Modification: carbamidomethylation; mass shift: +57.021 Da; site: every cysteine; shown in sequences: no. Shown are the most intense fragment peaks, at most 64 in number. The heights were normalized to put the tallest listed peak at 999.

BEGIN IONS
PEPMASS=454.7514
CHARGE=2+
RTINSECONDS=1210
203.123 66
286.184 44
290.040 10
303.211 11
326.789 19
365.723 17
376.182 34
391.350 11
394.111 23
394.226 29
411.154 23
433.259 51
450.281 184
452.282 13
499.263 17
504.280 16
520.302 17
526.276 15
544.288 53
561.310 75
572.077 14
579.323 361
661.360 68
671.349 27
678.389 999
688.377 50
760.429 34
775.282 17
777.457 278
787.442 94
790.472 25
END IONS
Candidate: MVVEFKR 0.99
Theoretical neutral mass: 907.4950 Da; Precursor mass error: -7.4 ppm; Intensity explained: 82%; Backbone bonds with an ion: 5 of 6; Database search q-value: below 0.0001; Protein's organism: Bos taurus; Precursor neutral mass: 907.488 Da; Order not shown by the fragments: K6-R7
Identified fragments: a2+ at 203.12 | y2-NH3+ at 286.18 | y2+ at 303.21 | internal VEF at 376.18 | y3-NH3+ at 433.26 | y3+ at 450.28 | internal VEFK at 504.28 | y4-H2O+ at 561.31 | y4+ at 579.32 | y5-NH3+ at 661.36 | y5+ at 678.39 | y6-NH3+ at 760.43 | y6+ at 777.46

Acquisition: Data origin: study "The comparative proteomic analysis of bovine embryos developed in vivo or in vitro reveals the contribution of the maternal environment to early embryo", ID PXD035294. Material from Bos taurus was analysed. The study compares the proteome of bovine embryos developed in vivo (recovered from superovulated, inseminated donors) with embryos produced in vitro, to assess the maternal contribution to early development. Pools of 4 grade-1 embryos at five stages (4-6 cell, 8-12 cell, morula, compact morula, blastocyst) were analysed by label-free quantitative nanoLC-MS/MS, with 3-4 pools per origin and stage. Conditions of this sample: material: pool of 4 embryos; time: 4-6 cell stage. Protein cleavage by trypsin. The instrument was timsTOF.